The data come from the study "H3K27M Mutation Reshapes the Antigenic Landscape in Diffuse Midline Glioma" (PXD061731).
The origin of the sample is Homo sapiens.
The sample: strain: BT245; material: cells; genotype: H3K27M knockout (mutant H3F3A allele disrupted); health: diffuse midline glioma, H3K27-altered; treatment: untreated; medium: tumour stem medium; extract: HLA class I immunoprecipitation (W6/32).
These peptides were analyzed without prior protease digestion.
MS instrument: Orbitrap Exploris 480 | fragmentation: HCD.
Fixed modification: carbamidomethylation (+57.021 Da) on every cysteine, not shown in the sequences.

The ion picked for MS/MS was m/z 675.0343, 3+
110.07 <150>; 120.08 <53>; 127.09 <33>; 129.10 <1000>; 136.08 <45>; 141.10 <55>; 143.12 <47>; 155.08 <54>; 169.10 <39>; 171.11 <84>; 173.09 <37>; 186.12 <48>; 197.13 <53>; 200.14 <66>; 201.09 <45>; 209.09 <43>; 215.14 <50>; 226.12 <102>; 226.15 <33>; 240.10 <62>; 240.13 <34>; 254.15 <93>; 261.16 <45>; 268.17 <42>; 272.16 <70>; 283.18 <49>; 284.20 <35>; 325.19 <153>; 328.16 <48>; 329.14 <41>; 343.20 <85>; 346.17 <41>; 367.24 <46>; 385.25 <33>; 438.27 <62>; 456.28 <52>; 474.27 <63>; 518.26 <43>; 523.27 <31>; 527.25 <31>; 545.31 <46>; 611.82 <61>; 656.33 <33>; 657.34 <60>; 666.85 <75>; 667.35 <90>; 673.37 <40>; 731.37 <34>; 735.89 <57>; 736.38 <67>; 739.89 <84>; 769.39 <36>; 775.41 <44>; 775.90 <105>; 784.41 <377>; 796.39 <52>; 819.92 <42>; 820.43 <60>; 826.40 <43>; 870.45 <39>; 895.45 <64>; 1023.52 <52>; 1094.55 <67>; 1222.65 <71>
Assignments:
y3+ +QQA	346.17
y4+ +K	474.27
y5+ +A	545.31
y6+ +Q	673.37
y14++	735.89
y15++ +P	784.41
y16++ +A	819.92
y17++ +T	870.45
b2+ +LG	171.11
b3+ +L	284.20
b4+ +T	385.25
b5+ +A	456.28
b15++	739.89
b16++ +A	775.41
y2-NH3+	201.09
y3-H2O+	328.16
y3-NH3+	329.14
y6-NH3+	656.33
y15-NH3++	775.90
b4-H2O+	367.24
b5-H2O+	438.27
b14-NH3++	667.35
b15-NH3++	731.37
a2+	143.12
int GLT-H2O	254.15
int GLT	272.16
int GLTA	343.20
y14++ isotope	736.38
y16++ isotope	820.43
Best hit: LGLTAPPGSKEAEVQAKQQA
Estimated confidence: 90%
Could also be: none
Mods: none
Elemental formula: C87H147N25O30
Precursor error: +3.2 ppm
Share of listed intensity explained: 40%
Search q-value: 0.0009
From protein: Adapter SH3BGRL (SH3BGRL, O75368)
Protein positions: 95-114
Protein's organism: Homo sapiens
Precursor neutral mass: 2022.081 Da